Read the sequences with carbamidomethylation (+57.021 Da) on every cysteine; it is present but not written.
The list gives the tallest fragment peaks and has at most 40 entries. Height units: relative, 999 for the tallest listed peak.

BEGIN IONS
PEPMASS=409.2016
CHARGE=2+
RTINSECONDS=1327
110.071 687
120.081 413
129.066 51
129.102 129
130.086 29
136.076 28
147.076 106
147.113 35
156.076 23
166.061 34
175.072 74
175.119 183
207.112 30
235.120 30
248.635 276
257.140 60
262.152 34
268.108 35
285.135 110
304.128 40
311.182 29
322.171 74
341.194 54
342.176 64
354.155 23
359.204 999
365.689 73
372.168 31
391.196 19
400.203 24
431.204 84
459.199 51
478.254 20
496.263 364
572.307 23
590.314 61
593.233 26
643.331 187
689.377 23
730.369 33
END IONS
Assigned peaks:
  175.119 y1 +R
  262.152 y2 +S
  359.204 y3 +P
  496.263 y4 +H
  248.635 y4^2
  643.331 y5 +F
  322.171 y5^2
  730.369 y6 +S
  365.689 y6^2
  175.072 b2 +SS
  459.199 b4 +FH
  341.194 y3-18
  342.176 y3-17
  478.254 y4-18
  304.128 b3-18
  147.076 a2
  431.204 a4
  235.120 internal HP
  257.140 internal FH-28
  285.135 internal FH
  354.155 internal SFH-18
  372.168 internal SFH
  110.071 immonium H
  120.081 immonium F
Match: SSFHPSR (high, 99%)
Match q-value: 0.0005; Protein: Ependymin-like 1 (epdl1, F1RA32); Species: Danio rerio; Order not fixed by the main ion series: none

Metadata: This sample is of Danio rerio origin. Sample conditions: material: gut; genotype: wild type. The proteins had been digested by trypsin. MS instrument: Orbitrap Exploris 480 | fragmentation: HCD.